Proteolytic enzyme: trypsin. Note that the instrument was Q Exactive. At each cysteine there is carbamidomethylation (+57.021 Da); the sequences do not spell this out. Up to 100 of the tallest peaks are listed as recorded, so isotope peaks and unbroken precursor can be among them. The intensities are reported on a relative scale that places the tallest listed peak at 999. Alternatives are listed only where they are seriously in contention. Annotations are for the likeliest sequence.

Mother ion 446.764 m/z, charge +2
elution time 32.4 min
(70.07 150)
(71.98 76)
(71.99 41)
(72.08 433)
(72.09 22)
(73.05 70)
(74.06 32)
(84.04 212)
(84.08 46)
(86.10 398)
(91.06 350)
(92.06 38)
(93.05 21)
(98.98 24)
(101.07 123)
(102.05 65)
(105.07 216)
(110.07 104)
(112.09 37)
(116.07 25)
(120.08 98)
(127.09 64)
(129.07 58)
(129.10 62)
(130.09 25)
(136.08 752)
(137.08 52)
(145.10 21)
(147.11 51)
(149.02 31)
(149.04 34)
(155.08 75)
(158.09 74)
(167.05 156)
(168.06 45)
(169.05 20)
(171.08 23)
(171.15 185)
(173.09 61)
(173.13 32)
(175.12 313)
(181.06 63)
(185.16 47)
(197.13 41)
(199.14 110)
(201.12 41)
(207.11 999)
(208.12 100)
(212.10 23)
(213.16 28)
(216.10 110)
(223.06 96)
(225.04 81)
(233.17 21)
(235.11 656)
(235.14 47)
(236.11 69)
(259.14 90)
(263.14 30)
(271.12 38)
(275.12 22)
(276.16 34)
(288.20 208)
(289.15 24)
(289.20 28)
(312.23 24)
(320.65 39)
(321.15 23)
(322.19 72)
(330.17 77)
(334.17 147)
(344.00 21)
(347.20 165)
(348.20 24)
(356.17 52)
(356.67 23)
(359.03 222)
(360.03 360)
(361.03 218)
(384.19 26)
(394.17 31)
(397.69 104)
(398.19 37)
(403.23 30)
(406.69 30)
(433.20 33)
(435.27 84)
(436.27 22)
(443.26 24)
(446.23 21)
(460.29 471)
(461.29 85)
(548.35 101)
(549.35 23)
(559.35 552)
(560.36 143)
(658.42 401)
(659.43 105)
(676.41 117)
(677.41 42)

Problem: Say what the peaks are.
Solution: 175.12: y1 +R, 276.16: y2 +T, 347.20: y3 +A, 460.29: y4 +I, 559.35: y5 +V, 658.42: y6 +V, 235.11: b2 +AY, 334.17: b3 +V, 158.09: y1-NH3, 259.14: y2-NH3, 330.17: y3-NH3, 443.26: y4-NH3, 207.11: a2, 145.10: int AT-CO, 155.08: int AT-H2O, 171.15: int VV-CO, 173.09: int AT, 185.16: int VI-CO, 199.14: int VV, 213.16: int VI, 235.14: int YV-CO, 263.14: int YV, 312.23: int VVI, 72.08: imm V, 74.06: imm T, 86.10: imm L/I, 112.09: imm R-NH3, 136.08: imm Y, 137.08: imm Y 13C, 208.12: a2 13C, 236.11: b2 13C, 461.29: y4 13C, 560.36: y5 13C, 659.43: y6 13C

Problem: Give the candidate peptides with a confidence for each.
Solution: AYVVIATR [0.99]

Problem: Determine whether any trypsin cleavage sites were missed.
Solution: There are none.